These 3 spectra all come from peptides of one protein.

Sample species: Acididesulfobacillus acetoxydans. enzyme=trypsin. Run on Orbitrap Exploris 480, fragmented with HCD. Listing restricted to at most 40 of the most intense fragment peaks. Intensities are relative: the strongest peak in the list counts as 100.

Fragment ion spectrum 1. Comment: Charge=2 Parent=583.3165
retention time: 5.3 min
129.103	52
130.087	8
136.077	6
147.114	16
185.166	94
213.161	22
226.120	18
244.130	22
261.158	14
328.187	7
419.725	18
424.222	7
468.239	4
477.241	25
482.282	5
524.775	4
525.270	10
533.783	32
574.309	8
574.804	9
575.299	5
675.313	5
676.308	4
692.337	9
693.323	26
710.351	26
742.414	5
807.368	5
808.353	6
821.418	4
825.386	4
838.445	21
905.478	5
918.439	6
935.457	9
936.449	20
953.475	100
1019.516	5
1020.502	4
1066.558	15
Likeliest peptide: VIDKQGTYNK (99%)
Ions assigned:
* 129.103 = y1-H2O
* 130.087 = y1-NH3
* 136.077 = imm. Y
* 147.114 = y1
* 185.166 = a2
* 213.161 = b2
* 244.130 = y2-NH3
* 261.158 = y2
* 328.187 = b3
* 419.725 = y7++
* 424.222 = y3
* 468.239 = y8-H2O++
* 477.241 = y8++
* 524.775 = y9-H2O++
* 525.270 = y4
* 533.783 = y9++
* 574.309 = prec-H2O++
* 574.804 = prec-NH3++
* 692.337 = y6-H2O
* 693.323 = y6-NH3
* 710.351 = y6
* 742.414 = b7
* 821.418 = y7-NH3
* 838.445 = y7
* 905.478 = b8
* 935.457 = y8-H2O
* 936.449 = y8-NH3
* 953.475 = y8
* 1019.516 = b9
* 1066.558 = y9

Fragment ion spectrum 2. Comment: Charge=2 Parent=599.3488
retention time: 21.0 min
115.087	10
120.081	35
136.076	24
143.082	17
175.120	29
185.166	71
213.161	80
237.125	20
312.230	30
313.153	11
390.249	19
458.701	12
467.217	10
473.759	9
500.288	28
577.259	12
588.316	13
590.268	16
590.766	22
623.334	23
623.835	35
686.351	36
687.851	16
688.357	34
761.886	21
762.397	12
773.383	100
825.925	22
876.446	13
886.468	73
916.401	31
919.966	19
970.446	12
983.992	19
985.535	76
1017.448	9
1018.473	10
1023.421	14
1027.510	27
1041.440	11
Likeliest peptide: VIVLSGEPEVR (99%)
Ions assigned:
* 175.120 = y1
* 185.166 = a2
* 213.161 = b2
* 312.230 = b3
* 500.288 = y4
* 686.351 = y6
* 773.383 = y7
* 886.468 = y8
* 985.535 = y9

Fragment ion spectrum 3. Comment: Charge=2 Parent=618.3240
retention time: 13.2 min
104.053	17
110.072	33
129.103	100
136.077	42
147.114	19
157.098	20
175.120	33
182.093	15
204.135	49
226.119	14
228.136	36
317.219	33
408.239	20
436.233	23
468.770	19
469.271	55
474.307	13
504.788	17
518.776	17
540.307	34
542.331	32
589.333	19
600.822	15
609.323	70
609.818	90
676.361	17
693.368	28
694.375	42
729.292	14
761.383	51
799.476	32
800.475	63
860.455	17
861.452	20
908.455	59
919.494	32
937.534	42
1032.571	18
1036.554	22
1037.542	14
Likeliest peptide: QAKFGDDVISR (99%)
Ions assigned:
* 175.120 = y1
* 182.093 = b2-H2O
* 474.307 = y4
* 518.776 = y9++
* 589.333 = y5
* 609.323 = prec-H2O++
* 609.818 = prec-NH3++
* 761.383 = y7
* 908.455 = y8
* 1036.554 = y9
Likely co-fragmented peptide: GVAAHGSLPQLGK [z=2] - y1 147.114, b2 157.098, y2 204.135, b3 228.136, y3 317.219, b5 436.233, y5 542.331, b8 693.368, y8 799.476

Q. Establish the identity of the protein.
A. 2Fe-2S ferredoxin-type iron-sulfur binding domain protein (DEACI_1302, A0A8S0WPD4).

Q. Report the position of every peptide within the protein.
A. VIVLSGEPEVR (49-59), VIDKQGTYNK (234-243), QAKFGDDVISR (244-254).

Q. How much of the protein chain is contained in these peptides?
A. The coverage comes to 32 of 638 residues, or 5%.